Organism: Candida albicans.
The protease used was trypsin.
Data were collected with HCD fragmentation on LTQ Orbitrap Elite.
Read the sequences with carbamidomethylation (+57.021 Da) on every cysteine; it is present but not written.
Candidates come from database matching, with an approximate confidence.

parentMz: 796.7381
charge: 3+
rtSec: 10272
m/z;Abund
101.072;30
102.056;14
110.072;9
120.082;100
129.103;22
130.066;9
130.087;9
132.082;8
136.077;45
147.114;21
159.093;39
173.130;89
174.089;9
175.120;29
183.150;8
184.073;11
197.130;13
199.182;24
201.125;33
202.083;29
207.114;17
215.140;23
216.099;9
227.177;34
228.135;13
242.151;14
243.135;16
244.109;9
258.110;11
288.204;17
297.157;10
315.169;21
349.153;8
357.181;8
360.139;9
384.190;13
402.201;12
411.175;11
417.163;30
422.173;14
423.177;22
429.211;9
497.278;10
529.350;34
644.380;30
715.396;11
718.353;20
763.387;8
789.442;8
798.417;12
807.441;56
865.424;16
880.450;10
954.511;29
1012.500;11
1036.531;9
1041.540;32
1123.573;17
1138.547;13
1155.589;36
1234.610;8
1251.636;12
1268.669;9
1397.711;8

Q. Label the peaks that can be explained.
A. 175.120 [y1]; 288.204 [y2]; 529.350 [y4]; 644.380 [y5]; 807.441 [y6]; 954.511 [y7]; 1041.540 [y8]; 1155.589 [y9]; 1268.669 [y10]; 1397.711 [y11]; 763.387 [y12++]; 880.450 [y14++]; 201.125 [b2]; 315.169 [b3]; 402.201 [b4]; 1138.547 [y9-NH3]; 1251.636 [y10-NH3]; 297.157 [b3-H2O]; 384.190 [b4-H2O]; 497.278 [b5-H2O]; 173.130 [a2]; 174.089 [int(NS-CO)]; 184.073 [int(NS-H2O)]; 199.182 [int(IL-CO)]; 202.083 [int(NS)]; 215.140 [int(EL-CO)]; 227.177 [int(IL)]; 228.135 [int(IN)]; 242.151 [int(QI)]; 243.135 [int(EL)]; 258.110 [int(QE)]; 349.153 [int(NSF)]; 357.181 [int(ELN)]; 429.211 [int(NSLN)]; 101.072 [imm Q]; 102.056 [imm E]; 120.082 [imm F]; 136.077 [imm Y]

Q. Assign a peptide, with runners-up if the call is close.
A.
1) SINSLNSFQELNSFYDQILR, 99%

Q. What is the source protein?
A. Ras-like protein 1 (RAS1, Q59XU5), residues 84 to 103.

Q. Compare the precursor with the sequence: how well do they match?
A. The calculated m/z equals 796.7325; accordingly, the error equals +7.0 ppm.

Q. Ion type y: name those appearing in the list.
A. y1, y2, y4, y5, y6, y7, y8, y9, y10, y11, y12 and y14.

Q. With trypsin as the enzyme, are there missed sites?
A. No missed sites.